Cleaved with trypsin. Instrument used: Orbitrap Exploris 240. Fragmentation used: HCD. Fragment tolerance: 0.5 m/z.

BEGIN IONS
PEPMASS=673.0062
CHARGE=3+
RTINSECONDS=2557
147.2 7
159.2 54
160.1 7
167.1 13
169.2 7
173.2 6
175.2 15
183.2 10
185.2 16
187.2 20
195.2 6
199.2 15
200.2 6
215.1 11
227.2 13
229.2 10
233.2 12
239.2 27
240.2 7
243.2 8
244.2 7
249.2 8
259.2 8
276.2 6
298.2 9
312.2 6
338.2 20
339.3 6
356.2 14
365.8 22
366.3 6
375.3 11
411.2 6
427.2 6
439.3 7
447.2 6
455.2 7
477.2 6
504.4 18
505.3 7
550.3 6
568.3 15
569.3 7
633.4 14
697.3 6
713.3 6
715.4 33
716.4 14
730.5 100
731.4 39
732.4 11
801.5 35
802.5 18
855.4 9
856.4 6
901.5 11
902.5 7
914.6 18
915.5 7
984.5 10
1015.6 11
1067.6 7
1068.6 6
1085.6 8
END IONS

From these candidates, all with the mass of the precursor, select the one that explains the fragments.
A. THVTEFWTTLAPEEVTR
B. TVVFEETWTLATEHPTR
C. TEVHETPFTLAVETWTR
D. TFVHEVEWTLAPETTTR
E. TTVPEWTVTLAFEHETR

It's A: THVTEFWTTLAPEEVTR. The b and y ion matches total 17 for A, 4 for B, 4 for C, 6 for D and 4 for E.

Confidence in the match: very high, 99%
Peaks accounted for: 175.2 y(1), 276.2 y(2), 375.3 y(3), 504.4 y(4), 633.4 y(5), 730.5 y(6), 365.8 y(6)²⁺, 801.5 y(7), 914.6 y(8), 1015.6 y(9), 239.2 b(2), 338.2 b(3), 439.3 b(4), 568.3 b(5), 715.4 b(6), 901.5 b(7), 259.2 y(2)-NH3, 713.3 y(6)-NH3, 697.3 b(6)-H2O, 984.5 b(8)-H2O, 1085.6 b(9)-H2O, 159.2 imm(W), 505.3 y(4)+i, 569.3 b(5)+i, 716.4 b(6)+i, 731.4 y(6)+i, 802.5 y(7)+i, 902.5 b(7)+i, 915.5 y(8)+i